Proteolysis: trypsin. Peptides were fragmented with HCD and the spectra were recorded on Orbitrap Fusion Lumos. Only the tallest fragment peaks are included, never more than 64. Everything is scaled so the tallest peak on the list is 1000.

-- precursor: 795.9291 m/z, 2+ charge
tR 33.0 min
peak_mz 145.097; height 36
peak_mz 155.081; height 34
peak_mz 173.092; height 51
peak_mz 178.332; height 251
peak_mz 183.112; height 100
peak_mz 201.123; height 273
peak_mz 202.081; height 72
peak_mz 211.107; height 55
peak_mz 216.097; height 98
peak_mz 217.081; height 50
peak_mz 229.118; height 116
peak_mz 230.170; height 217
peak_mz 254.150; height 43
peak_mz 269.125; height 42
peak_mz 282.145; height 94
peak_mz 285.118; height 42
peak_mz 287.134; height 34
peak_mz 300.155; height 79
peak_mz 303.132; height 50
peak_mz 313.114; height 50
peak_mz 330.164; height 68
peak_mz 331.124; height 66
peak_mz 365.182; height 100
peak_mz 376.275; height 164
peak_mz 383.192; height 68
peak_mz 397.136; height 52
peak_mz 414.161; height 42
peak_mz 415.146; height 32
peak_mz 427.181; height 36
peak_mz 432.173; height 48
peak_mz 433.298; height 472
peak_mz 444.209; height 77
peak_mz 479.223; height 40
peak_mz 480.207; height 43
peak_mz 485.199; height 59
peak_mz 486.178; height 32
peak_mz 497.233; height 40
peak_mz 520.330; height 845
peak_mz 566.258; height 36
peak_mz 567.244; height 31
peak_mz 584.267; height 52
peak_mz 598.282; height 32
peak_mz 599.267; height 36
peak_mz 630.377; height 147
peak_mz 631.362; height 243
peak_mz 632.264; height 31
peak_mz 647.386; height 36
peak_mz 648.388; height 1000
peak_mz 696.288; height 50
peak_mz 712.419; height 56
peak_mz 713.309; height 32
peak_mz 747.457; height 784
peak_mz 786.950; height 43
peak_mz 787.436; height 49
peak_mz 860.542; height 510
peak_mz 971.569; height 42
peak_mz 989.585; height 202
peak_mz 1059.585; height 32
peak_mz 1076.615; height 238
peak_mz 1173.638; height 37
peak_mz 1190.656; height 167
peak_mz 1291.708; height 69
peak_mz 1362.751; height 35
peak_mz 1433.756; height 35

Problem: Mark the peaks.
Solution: 145.097: int(AT-CO) | 155.081: int(AT-H2O) | 173.092: int(AT) | 201.123: a2 | 202.081: int(NS) | 211.107: b2-H2O | 216.097: int(TN) | 217.081: int(SE) | 229.118: b2 | 230.170: cleaved tag | 269.125: int(ATN-H2O) | 282.145: b3-H2O | 285.118: int(TNS-H2O) | 287.134: int(ATN) | 300.155: b3 | 303.132: int(TNS) | 313.114: int(NSE-H2O) | 330.164: int(SEL) | 331.124: int(NSE) | 376.275: y1 | 383.192: b4-H2O | 432.173: int(TNSE) | 433.298: y2 | 444.209: int(NSEL) | 497.233: b5-H2O | 520.330: y3 | 584.267: b6-H2O | 630.377: y4-H2O | 631.362: y4-NH3 | 648.388: y4 | 713.309: b7-H2O | 747.457: y5 | 860.542: y6 | 971.569: y7-H2O | 989.585: y7 | 1059.585: y8-NH3 | 1076.615: y8 | 1173.638: y9-NH3 | 1190.656: y9 | 1291.708: y10 | 1362.751: y11

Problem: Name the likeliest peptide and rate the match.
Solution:
  EVATNSELVQSGK[TMT6plex]: high, 99%

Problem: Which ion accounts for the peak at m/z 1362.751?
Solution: Peak at m/z 1362.751, assigned y11: the last 11 residues (ATNSELVQSGK), charge 1+.

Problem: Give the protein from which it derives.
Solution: Keratin, type I cytoskeletal 14 (KRT14, P02533), residues 316 to 328; number of other genes with the same peptide: 1.